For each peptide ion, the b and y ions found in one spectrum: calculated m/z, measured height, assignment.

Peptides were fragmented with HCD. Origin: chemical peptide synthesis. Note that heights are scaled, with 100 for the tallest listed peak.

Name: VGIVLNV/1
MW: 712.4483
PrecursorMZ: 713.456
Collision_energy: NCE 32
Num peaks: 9
157.097 2 b2
232.129 20 y2
270.181 100 b3
345.213 11 y3
369.250 46 b4
444.282 3 y4
482.334 10 b5
596.377 5 b6
614.387 8 y6

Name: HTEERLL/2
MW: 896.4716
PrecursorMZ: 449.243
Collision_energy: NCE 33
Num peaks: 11
132.102 4 y1
239.114 21 b2
245.186 2 y2
327.154 10 b5 2+
368.156 2 b3
383.696 25 b6 2+
401.287 9 y3
497.199 2 b4
530.330 31 y4
659.372 43 y5
760.420 100 y6

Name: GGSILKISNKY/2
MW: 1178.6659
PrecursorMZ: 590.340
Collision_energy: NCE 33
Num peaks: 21
115.050 12 b2
182.081 48 y1
202.082 66 b3
310.176 52 y2
315.166 85 b4
376.719 7 y6 2+
424.219 15 y3
428.250 44 b5
433.261 11 y7 2+
489.803 18 y8 2+
499.803 6 b10 2+
511.251 47 y4
533.319 21 y9 2+
556.345 19 b6
561.830 6 y10 2+
624.335 55 y5
669.429 70 b7
752.430 99 y6
756.461 37 b8
865.514 100 y7
870.504 38 b9

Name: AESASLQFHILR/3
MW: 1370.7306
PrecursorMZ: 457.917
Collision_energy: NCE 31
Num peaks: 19
175.119 25 y1
201.087 70 b2
269.677 8 y4 2+
288.119 6 b3
288.203 30 y2
343.211 9 y5 2+
401.287 35 y3
407.240 12 y6 2+
463.782 30 y7 2+
507.298 62 y8 2+
538.346 68 y4
542.817 22 y9 2+
586.333 42 y10 2+
650.854 2 y11 2+
685.414 100 y5
813.473 90 y6
926.557 19 y7
1013.589 36 y8
1084.626 2 y9

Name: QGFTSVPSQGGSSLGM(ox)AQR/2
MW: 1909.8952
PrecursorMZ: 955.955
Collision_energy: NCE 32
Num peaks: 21
175.119 4 y1
186.087 8 b2
303.178 3 y2
333.156 18 b3
374.215 3 y3
434.203 8 b4
521.235 6 b5
578.271 6 y5
620.304 3 b6
646.307 15 y13 2+
691.356 3 y6
778.388 3 y7
865.420 2 y8
922.441 4 y9
979.463 12 y10
1107.521 3 y11
1194.553 6 y12
1291.606 100 y13
1390.674 4 y14
1477.706 4 y15
1578.754 2 y16

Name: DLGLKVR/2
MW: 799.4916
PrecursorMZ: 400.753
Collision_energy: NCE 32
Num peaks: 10
175.119 18 y1
229.118 19 b2
258.187 6 y4 2+
274.187 13 y2
286.140 16 b3
286.698 42 y5 2+
343.240 28 y6 2+
402.282 36 y3
515.366 13 y4
572.388 100 y5